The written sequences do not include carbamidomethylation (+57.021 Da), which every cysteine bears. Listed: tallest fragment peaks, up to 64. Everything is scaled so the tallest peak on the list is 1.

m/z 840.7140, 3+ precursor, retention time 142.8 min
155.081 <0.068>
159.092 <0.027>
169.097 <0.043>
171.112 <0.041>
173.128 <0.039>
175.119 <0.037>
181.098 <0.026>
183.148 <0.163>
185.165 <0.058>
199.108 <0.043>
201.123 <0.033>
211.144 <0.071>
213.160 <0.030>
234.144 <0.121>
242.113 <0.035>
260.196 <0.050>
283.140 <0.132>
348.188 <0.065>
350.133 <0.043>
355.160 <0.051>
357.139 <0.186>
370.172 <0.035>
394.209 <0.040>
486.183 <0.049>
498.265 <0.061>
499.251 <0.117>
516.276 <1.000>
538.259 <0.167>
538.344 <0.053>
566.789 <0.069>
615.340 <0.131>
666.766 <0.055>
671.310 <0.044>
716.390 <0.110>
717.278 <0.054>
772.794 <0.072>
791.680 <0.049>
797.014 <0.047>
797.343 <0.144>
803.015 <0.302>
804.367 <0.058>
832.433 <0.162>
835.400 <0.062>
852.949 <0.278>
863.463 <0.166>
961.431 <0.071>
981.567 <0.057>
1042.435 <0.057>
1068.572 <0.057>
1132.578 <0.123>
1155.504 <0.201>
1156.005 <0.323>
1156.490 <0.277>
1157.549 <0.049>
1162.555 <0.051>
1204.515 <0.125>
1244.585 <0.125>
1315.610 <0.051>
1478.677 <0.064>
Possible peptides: unidentified

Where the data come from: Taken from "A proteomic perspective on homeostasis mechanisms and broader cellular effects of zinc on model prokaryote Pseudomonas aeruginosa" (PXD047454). Source organism: Pseudomonas aeruginosa PAO1. Recorded for this sample: material: cells; medium: M9 minimal medium; time: 16 h (mid-log phase). Enzymatic digestion was performed using trypsin. The mass spectrometer used for acquisition was Q Exactive.